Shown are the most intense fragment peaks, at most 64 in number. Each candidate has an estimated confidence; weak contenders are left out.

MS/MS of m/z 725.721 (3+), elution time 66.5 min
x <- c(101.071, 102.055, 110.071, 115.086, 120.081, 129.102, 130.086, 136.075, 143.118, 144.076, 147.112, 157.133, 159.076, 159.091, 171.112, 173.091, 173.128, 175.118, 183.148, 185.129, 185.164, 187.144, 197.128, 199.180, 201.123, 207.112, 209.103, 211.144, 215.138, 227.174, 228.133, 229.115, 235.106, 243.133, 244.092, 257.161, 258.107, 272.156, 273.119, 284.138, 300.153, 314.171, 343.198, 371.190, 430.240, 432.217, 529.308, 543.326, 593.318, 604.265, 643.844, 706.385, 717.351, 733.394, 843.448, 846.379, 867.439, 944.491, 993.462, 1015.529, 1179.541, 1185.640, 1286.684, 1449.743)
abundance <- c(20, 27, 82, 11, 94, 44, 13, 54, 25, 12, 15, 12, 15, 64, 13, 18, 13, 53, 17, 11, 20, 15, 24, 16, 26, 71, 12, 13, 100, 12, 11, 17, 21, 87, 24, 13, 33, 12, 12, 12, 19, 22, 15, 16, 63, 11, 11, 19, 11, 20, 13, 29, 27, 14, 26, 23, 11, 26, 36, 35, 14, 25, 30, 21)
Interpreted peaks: 175.12: y(1), 430.24: y(4), 543.33: y(5), 706.39: y(6), 843.45: y(7), 944.49: y(8), 1015.53: y(9), 1185.64: y(11), 593.32: y(11)^2, 1286.68: y(12), 643.84: y(12)^2, 1449.74: y(13), 243.13: b(2), 314.17: b(3), 207.11: y(4)-NH3^2, 215.14: a(2), 143.12: internal-GI-CO, 157.13: internal-IA-CO, 159.08: internal-TG, 171.11: internal-GI, 173.09: internal-AT, 183.15: internal-IP-CO, 185.13: internal-IA, 199.18: internal-LL-CO, 201.12: internal-DL-CO, 211.14: internal-IP, 227.17: internal-LL, 229.12: internal-DL, 258.11: internal-AAD, 300.15: internal-ADL, 343.20: internal-TGIA, 371.19: internal-AADL, 102.06: imm E, 110.07: imm H, 136.08: imm Y
Best match: LEAADLLYTGIATHYIPSAR
P(correct): 0.99
Mods: none
Chemical formula: C99H155N25O30
Explained intensity: 63%
Source protein: 3-hydroxyisobutyryl-CoA hydrolase (PTTT1_LOCUS13171, A0A8J9X1S4)
Protein positions: 187-206
Taxon: Phaeodactylum tricornutum
Order not fixed by the main ion series: L1-E2, A4-L7, G10-I11, P17-A19

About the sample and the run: Sample organism: Phaeodactylum tricornutum. Sample details: material: cells. Proteolytic enzyme: trypsin. Measurements were performed with Q Exactive Plus as the instrument.